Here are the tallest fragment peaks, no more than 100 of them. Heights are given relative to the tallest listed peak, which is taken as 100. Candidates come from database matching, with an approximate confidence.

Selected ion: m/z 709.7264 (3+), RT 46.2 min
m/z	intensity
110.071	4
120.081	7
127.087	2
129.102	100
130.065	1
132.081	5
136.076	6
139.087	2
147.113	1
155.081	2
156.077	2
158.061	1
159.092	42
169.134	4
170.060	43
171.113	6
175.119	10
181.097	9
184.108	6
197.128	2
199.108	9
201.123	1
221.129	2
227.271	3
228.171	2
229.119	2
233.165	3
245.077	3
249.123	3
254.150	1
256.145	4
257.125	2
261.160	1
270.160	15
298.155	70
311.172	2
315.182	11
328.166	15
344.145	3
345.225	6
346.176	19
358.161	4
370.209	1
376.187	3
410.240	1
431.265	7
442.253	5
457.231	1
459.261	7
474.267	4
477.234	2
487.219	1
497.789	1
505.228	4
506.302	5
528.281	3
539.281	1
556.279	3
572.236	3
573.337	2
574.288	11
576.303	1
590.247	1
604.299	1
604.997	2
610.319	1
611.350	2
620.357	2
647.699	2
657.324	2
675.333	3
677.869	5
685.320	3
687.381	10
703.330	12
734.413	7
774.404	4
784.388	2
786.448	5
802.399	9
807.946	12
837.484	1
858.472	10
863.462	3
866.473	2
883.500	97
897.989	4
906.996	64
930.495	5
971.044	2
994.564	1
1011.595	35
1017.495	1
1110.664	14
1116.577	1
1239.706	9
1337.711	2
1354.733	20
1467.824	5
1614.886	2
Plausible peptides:
- WKPTFIDEVKPVNVEAVR (0.99)
Mods: none; Formula: C99H155N25O27; Calculated monoisotopic mass: 2126.1524 Da; Explained intensity: 70%; Cleavages seen: 16 of 17; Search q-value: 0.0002; Observed mass: 2126.157 Da
Ions assigned: {"y8": 883.500, "b2-NH3": 298.155, "y16²⁺": 906.996, "immonium W": 159.092, "y9": 1011.595, "y12": 1354.733, "internal PTF": 346.176, "internal PTF-H2O": 328.166, "y10": 1110.664, "internal PTFIDE": 703.330, "y14²⁺": 807.946, "b2": 315.182, "internal PTFID": 574.288, "y6": 687.381, "y15²⁺": 858.472, "y1": 175.119, "internal PT-H2O": 181.097, "internal PT": 199.108, "y11": 1239.706, "y13²⁺": 734.413, "internal PTFI": 459.261, "immonium F": 120.081, "internal AV": 171.113, "y3": 345.225, "y13": 1467.824, "y8²⁺": 442.253, "y12²⁺": 677.869, "y9²⁺": 506.302, "y7": 786.448, "y16-H2O²⁺": 897.989, "y4": 474.267, "internal PV-CO": 169.134, "internal IDE": 358.161, "internal FIDE": 505.228, "internal DE": 245.077, "internal FI-CO": 233.165, "internal DEV": 344.145, "internal TF": 249.123, "internal FID": 376.187, "internal VK": 228.171, "internal PV": 197.128, "y17³⁺": 647.699, "y5": 573.337, "internal TFID": 477.234, "y8-NH3": 866.473, "y16³⁺": 604.997, "internal PVN": 311.172, "y12-NH3": 1337.711, "y14": 1614.886, "y11-H2O²⁺": 611.350, "internal TF-CO": 221.129, "y11²⁺": 620.357, "internal ID": 229.119, "y17²⁺": 971.044, "internal FI": 261.160, "b9": 1116.577, "internal IDEV": 457.231, "internal PVNVEA": 610.319, "internal PVNVE": 539.281, "internal ID-CO": 201.123, "y9-NH3": 994.564, "y9-NH3²⁺": 497.789, "internal PVNV": 410.240}

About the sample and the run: Peptides were generated by digestion with trypsin. Fragmentation | HCD.